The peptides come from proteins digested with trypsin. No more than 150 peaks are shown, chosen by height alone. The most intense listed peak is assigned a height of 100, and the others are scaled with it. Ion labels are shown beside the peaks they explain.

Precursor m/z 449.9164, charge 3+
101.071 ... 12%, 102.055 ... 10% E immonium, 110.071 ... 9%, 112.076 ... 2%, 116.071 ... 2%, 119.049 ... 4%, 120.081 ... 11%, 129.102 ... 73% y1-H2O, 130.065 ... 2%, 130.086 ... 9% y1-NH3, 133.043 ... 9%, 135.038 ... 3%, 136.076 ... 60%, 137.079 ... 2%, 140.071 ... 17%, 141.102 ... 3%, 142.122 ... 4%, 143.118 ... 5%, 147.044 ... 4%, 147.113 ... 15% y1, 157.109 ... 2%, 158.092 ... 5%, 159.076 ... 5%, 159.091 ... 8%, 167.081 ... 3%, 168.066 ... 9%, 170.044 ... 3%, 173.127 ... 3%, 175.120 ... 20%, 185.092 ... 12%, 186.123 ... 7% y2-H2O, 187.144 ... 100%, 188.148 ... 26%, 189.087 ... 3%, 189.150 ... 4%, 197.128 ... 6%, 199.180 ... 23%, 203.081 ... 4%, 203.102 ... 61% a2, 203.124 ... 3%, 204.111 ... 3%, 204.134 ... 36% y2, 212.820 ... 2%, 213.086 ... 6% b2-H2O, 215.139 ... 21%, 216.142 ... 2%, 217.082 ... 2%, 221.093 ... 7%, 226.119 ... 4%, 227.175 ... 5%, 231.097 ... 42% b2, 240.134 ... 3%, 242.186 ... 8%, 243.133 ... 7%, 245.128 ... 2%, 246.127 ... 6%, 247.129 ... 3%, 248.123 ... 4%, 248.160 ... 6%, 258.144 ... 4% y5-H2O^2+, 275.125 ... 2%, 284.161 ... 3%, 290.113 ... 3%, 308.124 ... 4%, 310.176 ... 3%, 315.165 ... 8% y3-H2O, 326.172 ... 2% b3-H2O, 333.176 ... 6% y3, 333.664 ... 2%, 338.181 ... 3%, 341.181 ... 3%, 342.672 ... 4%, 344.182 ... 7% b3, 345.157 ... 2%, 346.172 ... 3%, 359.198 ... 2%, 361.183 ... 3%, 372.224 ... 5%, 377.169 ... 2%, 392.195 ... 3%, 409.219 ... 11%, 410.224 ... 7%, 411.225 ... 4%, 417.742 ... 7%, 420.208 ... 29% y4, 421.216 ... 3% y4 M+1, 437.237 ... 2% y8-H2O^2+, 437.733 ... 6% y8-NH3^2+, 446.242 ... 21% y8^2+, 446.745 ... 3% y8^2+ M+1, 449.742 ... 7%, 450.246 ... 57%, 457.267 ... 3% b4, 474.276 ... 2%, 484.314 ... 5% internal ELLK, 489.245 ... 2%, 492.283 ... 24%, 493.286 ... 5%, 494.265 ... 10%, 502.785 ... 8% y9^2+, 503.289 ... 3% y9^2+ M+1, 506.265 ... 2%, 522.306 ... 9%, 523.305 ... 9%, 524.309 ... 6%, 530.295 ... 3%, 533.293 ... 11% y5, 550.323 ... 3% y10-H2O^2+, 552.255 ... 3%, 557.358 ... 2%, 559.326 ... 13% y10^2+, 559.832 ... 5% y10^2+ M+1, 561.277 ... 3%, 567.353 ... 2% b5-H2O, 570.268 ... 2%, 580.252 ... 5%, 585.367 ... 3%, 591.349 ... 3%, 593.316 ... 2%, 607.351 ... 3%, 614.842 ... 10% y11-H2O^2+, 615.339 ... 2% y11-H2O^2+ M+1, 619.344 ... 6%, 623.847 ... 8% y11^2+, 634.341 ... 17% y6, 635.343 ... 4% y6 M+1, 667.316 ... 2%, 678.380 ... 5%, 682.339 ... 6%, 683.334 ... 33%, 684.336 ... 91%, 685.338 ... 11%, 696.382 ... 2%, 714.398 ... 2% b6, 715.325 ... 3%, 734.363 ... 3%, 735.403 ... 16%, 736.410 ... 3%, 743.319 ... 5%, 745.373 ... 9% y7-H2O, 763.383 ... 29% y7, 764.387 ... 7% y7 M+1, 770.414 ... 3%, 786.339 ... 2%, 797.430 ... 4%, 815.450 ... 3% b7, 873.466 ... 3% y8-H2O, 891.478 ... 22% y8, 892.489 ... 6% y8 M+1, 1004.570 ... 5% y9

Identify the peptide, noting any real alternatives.
- TELLKETISEGK (very strong, 99%)

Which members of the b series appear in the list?
b2, b3, b4, b6 and b7.

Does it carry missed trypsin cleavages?
1 left uncut: after K5.

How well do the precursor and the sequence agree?
The error is -1.4 ppm relative to the theoretical m/z of 449.9170.